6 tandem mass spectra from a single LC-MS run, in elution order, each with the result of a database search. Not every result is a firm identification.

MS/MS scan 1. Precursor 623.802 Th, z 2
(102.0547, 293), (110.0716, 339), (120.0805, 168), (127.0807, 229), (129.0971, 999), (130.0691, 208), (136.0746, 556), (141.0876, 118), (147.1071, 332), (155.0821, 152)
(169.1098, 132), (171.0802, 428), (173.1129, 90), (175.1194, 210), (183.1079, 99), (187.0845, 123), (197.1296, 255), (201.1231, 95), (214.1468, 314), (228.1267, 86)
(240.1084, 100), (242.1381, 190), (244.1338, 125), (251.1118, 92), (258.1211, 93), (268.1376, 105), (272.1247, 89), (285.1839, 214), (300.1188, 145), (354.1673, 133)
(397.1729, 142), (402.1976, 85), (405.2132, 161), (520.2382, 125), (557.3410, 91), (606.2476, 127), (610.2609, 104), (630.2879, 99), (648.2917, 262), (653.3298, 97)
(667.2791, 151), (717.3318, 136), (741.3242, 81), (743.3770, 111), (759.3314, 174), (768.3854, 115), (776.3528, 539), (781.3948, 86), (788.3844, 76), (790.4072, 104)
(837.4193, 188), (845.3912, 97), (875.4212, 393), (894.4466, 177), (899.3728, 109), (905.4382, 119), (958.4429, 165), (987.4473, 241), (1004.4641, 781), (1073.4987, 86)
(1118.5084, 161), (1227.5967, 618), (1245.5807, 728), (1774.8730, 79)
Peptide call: Q[Deamidated]IEVQQDTER
Match confidence: favoured
Competing matches: QIEVQQDTER as its M+1 isotope, outside chance
Either deamidation, or the instrument picked a heavier isotope.
Measured neutral mass: 1245.589 Da
What each peak is for the first candidate:
(102.0547, 293) (a1), (110.0716, 339) (n/a), (120.0805, 168) (n/a), (127.0807, 229) (n/a), (129.0971, 999) (n/a), (130.0691, 208) (n/a), (136.0746, 556) (n/a), (141.0876, 118) (n/a), (147.1071, 332) (n/a), (155.0821, 152) (n/a)
(169.1098, 132) (n/a), (171.0802, 428) (n/a), (173.1129, 90) (n/a), (175.1194, 210) (y1), (183.1079, 99) (n/a), (187.0845, 123) (n/a), (197.1296, 255) (n/a), (201.1231, 95) (n/a), (214.1468, 314) (n/a), (228.1267, 86) (n/a)
(240.1084, 100) (n/a), (242.1381, 190) (n/a), (244.1338, 125) (n/a), (251.1118, 92) (n/a), (258.1211, 93) (n/a), (268.1376, 105) (n/a), (272.1247, 89) (n/a), (285.1839, 214) (n/a), (300.1188, 145) (n/a), (354.1673, 133) (b3-H2O)
(397.1729, 142) (n/a), (402.1976, 85) (n/a), (405.2132, 161) (y3), (520.2382, 125) (y4), (557.3410, 91) (n/a), (606.2476, 127) (n/a), (610.2609, 104) (n/a), (630.2879, 99) (y5-H2O), (648.2917, 262) (y5), (653.3298, 97) (n/a)
(667.2791, 151) (n/a), (717.3318, 136) (n/a), (741.3242, 81) (n/a), (743.3770, 111) (n/a), (759.3314, 174) (y6-NH3), (768.3854, 115) (n/a), (776.3528, 539) (y6), (781.3948, 86) (n/a), (788.3844, 76) (n/a), (790.4072, 104) (n/a)
(837.4193, 188) (n/a), (845.3912, 97) (n/a), (875.4212, 393) (y7), (894.4466, 177) (n/a), (899.3728, 109) (n/a), (905.4382, 119) (n/a), (958.4429, 165) (n/a), (987.4473, 241) (y8-NH3), (1004.4641, 781) (y8), (1073.4987, 86) (n/a)
(1118.5084, 161) (n/a), (1227.5967, 618) (n/a), (1245.5807, 728) (n/a), (1774.8730, 79) (n/a)

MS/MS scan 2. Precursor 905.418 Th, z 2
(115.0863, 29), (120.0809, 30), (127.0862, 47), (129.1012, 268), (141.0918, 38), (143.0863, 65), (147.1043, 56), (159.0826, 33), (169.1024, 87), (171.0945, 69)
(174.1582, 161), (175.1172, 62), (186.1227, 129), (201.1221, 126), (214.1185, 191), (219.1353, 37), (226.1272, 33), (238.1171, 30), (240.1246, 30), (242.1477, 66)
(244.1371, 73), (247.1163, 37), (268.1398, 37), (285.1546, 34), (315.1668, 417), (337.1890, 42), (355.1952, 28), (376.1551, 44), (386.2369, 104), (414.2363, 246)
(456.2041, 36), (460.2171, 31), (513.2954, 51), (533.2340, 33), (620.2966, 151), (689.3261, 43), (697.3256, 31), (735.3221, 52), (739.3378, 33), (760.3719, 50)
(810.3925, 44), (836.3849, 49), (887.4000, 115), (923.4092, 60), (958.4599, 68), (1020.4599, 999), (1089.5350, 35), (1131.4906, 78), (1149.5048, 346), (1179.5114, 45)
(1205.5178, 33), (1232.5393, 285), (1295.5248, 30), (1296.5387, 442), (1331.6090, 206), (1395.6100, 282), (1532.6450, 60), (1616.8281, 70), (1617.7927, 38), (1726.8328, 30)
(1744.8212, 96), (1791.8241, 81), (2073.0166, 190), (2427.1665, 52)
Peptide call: SINVVM[Oxidation]EPSTDSQETR as its M+1 isotope
Match confidence: secure
Competing matches: none
Formula: C72H121N21O31S
Share of listed intensity explained: 62%
Measured neutral mass: 1808.821 Da (M+1 peak)
Residues whose order the peaks leave open: S1-I2, S12-T15
What each peak is:
(115.0863, 29) (n/a), (120.0809, 30) (n/a), (127.0862, 47) (n/a), (129.1012, 268) (n/a), (141.0918, 38) (n/a), (143.0863, 65) (n/a), (147.1043, 56) (n/a), (159.0826, 33) (n/a), (169.1024, 87) (n/a), (171.0945, 69) (n/a)
(174.1582, 161) (n/a), (175.1172, 62) (y1), (186.1227, 129) (internal NV-CO), (201.1221, 126) (b2), (214.1185, 191) (internal NV), (219.1353, 37) (n/a), (226.1272, 33) (n/a), (238.1171, 30) (n/a), (240.1246, 30) (n/a), (242.1477, 66) (n/a)
(244.1371, 73) (n/a), (247.1163, 37) (n/a), (268.1398, 37) (n/a), (285.1546, 34) (n/a), (315.1668, 417) (b3), (337.1890, 42) (n/a), (355.1952, 28) (n/a), (376.1551, 44) (internal VM[Oxidation]E), (386.2369, 104) (n/a), (414.2363, 246) (b4)
(456.2041, 36) (n/a), (460.2171, 31) (n/a), (513.2954, 51) (b5), (533.2340, 33) (n/a), (620.2966, 151) (y5), (689.3261, 43) (n/a), (697.3256, 31) (n/a), (735.3221, 52) (y6), (739.3378, 33) (y13-NH3++), (760.3719, 50) (n/a)
(810.3925, 44) (n/a), (836.3849, 49) (y7), (887.4000, 115) (n/a), (923.4092, 60) (y8), (958.4599, 68) (n/a), (1020.4599, 999) (y9), (1089.5350, 35) (n/a), (1131.4906, 78) (y10-H2O), (1149.5048, 346) (y10), (1179.5114, 45) (n/a)
(1205.5178, 33) (n/a), (1232.5393, 285) (y11-CH4SO), (1295.5248, 30) (n/a), (1296.5387, 442) (y11), (1331.6090, 206) (y12-CH4SO), (1395.6100, 282) (y12), (1532.6450, 60) (n/a), (1616.8281, 70) (n/a), (1617.7927, 38) (n/a), (1726.8328, 30) (n/a)
(1744.8212, 96) (n/a), (1791.8241, 81) (n/a), (2073.0166, 190) (n/a), (2427.1665, 52) (n/a)

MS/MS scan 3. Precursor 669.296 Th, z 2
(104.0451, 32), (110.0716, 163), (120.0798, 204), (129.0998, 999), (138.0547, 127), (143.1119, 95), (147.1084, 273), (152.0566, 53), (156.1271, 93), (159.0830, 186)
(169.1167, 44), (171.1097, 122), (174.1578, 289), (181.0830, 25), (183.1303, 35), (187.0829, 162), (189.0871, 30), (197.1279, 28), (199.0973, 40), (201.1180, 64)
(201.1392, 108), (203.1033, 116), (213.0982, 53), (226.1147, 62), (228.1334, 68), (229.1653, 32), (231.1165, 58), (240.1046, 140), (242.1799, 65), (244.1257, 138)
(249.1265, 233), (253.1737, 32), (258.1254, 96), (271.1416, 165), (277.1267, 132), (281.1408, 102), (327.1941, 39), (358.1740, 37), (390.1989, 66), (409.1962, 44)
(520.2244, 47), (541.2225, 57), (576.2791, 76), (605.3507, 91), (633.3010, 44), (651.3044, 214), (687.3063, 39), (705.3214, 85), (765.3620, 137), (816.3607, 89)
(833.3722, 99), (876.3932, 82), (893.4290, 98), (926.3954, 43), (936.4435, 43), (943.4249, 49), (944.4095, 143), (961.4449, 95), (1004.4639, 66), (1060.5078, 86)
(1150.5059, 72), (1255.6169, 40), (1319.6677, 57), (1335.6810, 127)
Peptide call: GEEQQLDQMMK as its M+1 isotope
Match confidence: favoured
Competing matches: none
Measured neutral mass: 1336.577 Da (M+1 peak)
What each peak is:
(104.0451, 32) (n/a), (110.0716, 163) (n/a), (120.0798, 204) (n/a), (129.0998, 999) (n/a), (138.0547, 127) (n/a), (143.1119, 95) (n/a), (147.1084, 273) (n/a), (152.0566, 53) (n/a), (156.1271, 93) (n/a), (159.0830, 186) (n/a)
(169.1167, 44) (n/a), (171.1097, 122) (n/a), (174.1578, 289) (n/a), (181.0830, 25) (n/a), (183.1303, 35) (n/a), (187.0829, 162) (n/a), (189.0871, 30) (n/a), (197.1279, 28) (n/a), (199.0973, 40) (n/a), (201.1180, 64) (n/a)
(201.1392, 108) (n/a), (203.1033, 116) (n/a), (213.0982, 53) (n/a), (226.1147, 62) (n/a), (228.1334, 68) (n/a), (229.1653, 32) (n/a), (231.1165, 58) (n/a), (240.1046, 140) (n/a), (242.1799, 65) (n/a), (244.1257, 138) (n/a)
(249.1265, 233) (n/a), (253.1737, 32) (n/a), (258.1254, 96) (n/a), (271.1416, 165) (n/a), (277.1267, 132) (n/a), (281.1408, 102) (n/a), (327.1941, 39) (n/a), (358.1740, 37) (n/a), (390.1989, 66) (n/a), (409.1962, 44) (y3)
(520.2244, 47) (y4-NH3), (541.2225, 57) (n/a), (576.2791, 76) (n/a), (605.3507, 91) (n/a), (633.3010, 44) (n/a), (651.3044, 214) (n/a), (687.3063, 39) (n/a), (705.3214, 85) (n/a), (765.3620, 137) (y6), (816.3607, 89) (n/a)
(833.3722, 99) (n/a), (876.3932, 82) (y7-NH3), (893.4290, 98) (y7), (926.3954, 43) (n/a), (936.4435, 43) (n/a), (943.4249, 49) (n/a), (944.4095, 143) (n/a), (961.4449, 95) (n/a), (1004.4639, 66) (y8-NH3), (1060.5078, 86) (n/a)
(1150.5059, 72) (y9), (1255.6169, 40) (n/a), (1319.6677, 57) (n/a), (1335.6810, 127) (n/a)

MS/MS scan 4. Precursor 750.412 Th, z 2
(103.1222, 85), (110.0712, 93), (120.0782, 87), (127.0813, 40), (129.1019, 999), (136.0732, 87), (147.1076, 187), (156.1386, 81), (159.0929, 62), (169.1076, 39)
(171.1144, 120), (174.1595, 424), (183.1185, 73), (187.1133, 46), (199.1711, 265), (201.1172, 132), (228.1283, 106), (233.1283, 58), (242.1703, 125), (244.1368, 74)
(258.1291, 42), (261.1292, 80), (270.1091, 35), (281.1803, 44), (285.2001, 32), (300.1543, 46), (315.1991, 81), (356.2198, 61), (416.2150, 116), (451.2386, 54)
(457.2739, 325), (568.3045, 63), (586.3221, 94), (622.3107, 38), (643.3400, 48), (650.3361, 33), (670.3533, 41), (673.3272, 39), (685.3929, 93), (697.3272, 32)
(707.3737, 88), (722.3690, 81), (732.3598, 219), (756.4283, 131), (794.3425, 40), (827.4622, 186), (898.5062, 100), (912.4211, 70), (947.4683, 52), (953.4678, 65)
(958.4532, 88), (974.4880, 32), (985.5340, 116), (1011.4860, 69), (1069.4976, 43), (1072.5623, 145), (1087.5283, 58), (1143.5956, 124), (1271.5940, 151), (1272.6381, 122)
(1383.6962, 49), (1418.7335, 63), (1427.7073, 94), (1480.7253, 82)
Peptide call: LLEASSAAAVEPNVK as its M+1 isotope
Match confidence: secure
Competing matches: none
Formula: C65H111N17O23
Share of listed intensity explained: 38%
Measured neutral mass: 1498.809 Da (M+1 peak)
Residues whose order the peaks leave open: P12-K15
What each peak is:
(103.1222, 85) (n/a), (110.0712, 93) (n/a), (120.0782, 87) (n/a), (127.0813, 40) (n/a), (129.1019, 999) (y1-H2O), (136.0732, 87) (n/a), (147.1076, 187) (n/a), (156.1386, 81) (n/a), (159.0929, 62) (n/a), (169.1076, 39) (n/a)
(171.1144, 120) (n/a), (174.1595, 424) (n/a), (183.1185, 73) (n/a), (187.1133, 46) (n/a), (199.1711, 265) (n/a), (201.1172, 132) (n/a), (228.1283, 106) (n/a), (233.1283, 58) (n/a), (242.1703, 125) (n/a), (244.1368, 74) (n/a)
(258.1291, 42) (n/a), (261.1292, 80) (n/a), (270.1091, 35) (n/a), (281.1803, 44) (n/a), (285.2001, 32) (n/a), (300.1543, 46) (internal AVE), (315.1991, 81) (n/a), (356.2198, 61) (b3), (416.2150, 116) (n/a), (451.2386, 54) (n/a)
(457.2739, 325) (y4), (568.3045, 63) (y5-H2O), (586.3221, 94) (y5), (622.3107, 38) (n/a), (643.3400, 48) (n/a), (650.3361, 33) (n/a), (670.3533, 41) (n/a), (673.3272, 39) (n/a), (685.3929, 93) (y6), (697.3272, 32) (n/a)
(707.3737, 88) (n/a), (722.3690, 81) (n/a), (732.3598, 219) (n/a), (756.4283, 131) (y7), (794.3425, 40) (n/a), (827.4622, 186) (y8), (898.5062, 100) (y9), (912.4211, 70) (n/a), (947.4683, 52) (n/a), (953.4678, 65) (n/a)
(958.4532, 88) (n/a), (974.4880, 32) (n/a), (985.5340, 116) (y10), (1011.4860, 69) (n/a), (1069.4976, 43) (n/a), (1072.5623, 145) (y11), (1087.5283, 58) (n/a), (1143.5956, 124) (y12), (1271.5940, 151) (n/a), (1272.6381, 122) (y13)
(1383.6962, 49) (n/a), (1418.7335, 63) (n/a), (1427.7073, 94) (n/a), (1480.7253, 82) (n/a)

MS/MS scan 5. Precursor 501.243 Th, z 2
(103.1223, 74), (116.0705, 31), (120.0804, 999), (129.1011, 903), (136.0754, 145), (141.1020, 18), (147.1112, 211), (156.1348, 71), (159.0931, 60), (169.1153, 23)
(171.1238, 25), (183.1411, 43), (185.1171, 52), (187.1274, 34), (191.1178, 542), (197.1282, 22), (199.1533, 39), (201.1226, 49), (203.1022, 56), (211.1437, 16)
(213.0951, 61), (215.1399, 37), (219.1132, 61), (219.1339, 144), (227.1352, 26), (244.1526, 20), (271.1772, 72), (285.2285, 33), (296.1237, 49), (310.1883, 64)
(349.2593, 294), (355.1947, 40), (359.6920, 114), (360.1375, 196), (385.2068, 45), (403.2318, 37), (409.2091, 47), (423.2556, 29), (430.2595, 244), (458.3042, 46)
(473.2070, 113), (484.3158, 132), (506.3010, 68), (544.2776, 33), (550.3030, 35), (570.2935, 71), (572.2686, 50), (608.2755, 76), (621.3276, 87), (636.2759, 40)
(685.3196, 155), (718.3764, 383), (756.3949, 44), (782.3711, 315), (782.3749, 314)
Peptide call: AFPDM[Oxidation]LYK as its M+1 isotope
Match confidence: secure
Competing matches: none
Formula: C47H69N9O13S
Share of listed intensity explained: 56%
Measured neutral mass: 1000.471 Da (M+1 peak)
Residues whose order the peaks leave open: A1-F2, L6-Y7
What each peak is:
(103.1223, 74) (n/a), (116.0705, 31) (n/a), (120.0804, 999) (immonium F), (129.1011, 903) (y1-H2O), (136.0754, 145) (immonium Y), (141.1020, 18) (n/a), (147.1112, 211) (y1), (156.1348, 71) (n/a), (159.0931, 60) (n/a), (169.1153, 23) (n/a)
(171.1238, 25) (n/a), (183.1411, 43) (n/a), (185.1171, 52) (n/a), (187.1274, 34) (n/a), (191.1178, 542) (a2), (197.1282, 22) (n/a), (199.1533, 39) (n/a), (201.1226, 49) (n/a), (203.1022, 56) (n/a), (211.1437, 16) (n/a)
(213.0951, 61) (n/a), (215.1399, 37) (n/a), (219.1132, 61) (b2), (219.1339, 144) (n/a), (227.1352, 26) (n/a), (244.1526, 20) (n/a), (271.1772, 72) (n/a), (285.2285, 33) (n/a), (296.1237, 49) (n/a), (310.1883, 64) (n/a)
(349.2593, 294) (n/a), (355.1947, 40) (n/a), (359.6920, 114) (n/a), (360.1375, 196) (n/a), (385.2068, 45) (n/a), (403.2318, 37) (n/a), (409.2091, 47) (n/a), (423.2556, 29) (y3), (430.2595, 244) (n/a), (458.3042, 46) (n/a)
(473.2070, 113) (internal PDM[Oxidation]L), (484.3158, 132) (n/a), (506.3010, 68) (n/a), (544.2776, 33) (n/a), (550.3030, 35) (n/a), (570.2935, 71) (y4), (572.2686, 50) (n/a), (608.2755, 76) (n/a), (621.3276, 87) (n/a), (636.2759, 40) (n/a)
(685.3196, 155) (y5), (718.3764, 383) (y6-CH4SO), (756.3949, 44) (n/a), (782.3711, 315) (n/a), (782.3749, 314) (y6)

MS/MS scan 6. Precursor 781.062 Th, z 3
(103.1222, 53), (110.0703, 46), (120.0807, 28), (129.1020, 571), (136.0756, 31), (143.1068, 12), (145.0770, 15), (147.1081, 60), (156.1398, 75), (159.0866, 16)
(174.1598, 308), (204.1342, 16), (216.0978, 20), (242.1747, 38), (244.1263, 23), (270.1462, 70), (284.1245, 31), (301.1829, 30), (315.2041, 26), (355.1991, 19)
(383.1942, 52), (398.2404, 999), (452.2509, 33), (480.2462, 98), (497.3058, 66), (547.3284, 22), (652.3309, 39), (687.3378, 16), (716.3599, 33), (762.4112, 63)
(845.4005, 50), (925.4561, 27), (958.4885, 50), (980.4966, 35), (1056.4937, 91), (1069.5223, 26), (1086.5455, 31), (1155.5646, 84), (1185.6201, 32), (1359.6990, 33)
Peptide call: KVFHPSDNMVVQIENADTPAK as its M+1 isotope
Match confidence: probable
Competing matches: none
Formula: C102H162N28O33S
Share of listed intensity explained: 64%
Measured neutral mass: 2340.164 Da (M+1 peak)
Residues whose order the peaks leave open: K1-N8, N15-T18, P19-K21
What each peak is:
(103.1222, 53) (n/a), (110.0703, 46) (immonium H), (120.0807, 28) (immonium F), (129.1020, 571) (y1-H2O), (136.0756, 31) (n/a), (143.1068, 12) (n/a), (145.0770, 15) (n/a), (147.1081, 60) (n/a), (156.1398, 75) (n/a), (159.0866, 16) (n/a)
(174.1598, 308) (n/a), (204.1342, 16) (n/a), (216.0978, 20) (n/a), (242.1747, 38) (n/a), (244.1263, 23) (n/a), (270.1462, 70) (internal TPA), (284.1245, 31) (n/a), (301.1829, 30) (n/a), (315.2041, 26) (y3), (355.1991, 19) (n/a)
(383.1942, 52) (n/a), (398.2404, 999) (y4-H2O), (452.2509, 33) (n/a), (480.2462, 98) (n/a), (497.3058, 66) (n/a), (547.3284, 22) (n/a), (652.3309, 39) (n/a), (687.3378, 16) (n/a), (716.3599, 33) (y7), (762.4112, 63) (n/a)
(845.4005, 50) (y8), (925.4561, 27) (b8), (958.4885, 50) (y9), (980.4966, 35) (n/a), (1056.4937, 91) (b9), (1069.5223, 26) (y10-NH3), (1086.5455, 31) (y10), (1155.5646, 84) (b10), (1185.6201, 32) (y11), (1359.6990, 33) (n/a)

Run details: Peptides were produced with trypsin as the protease.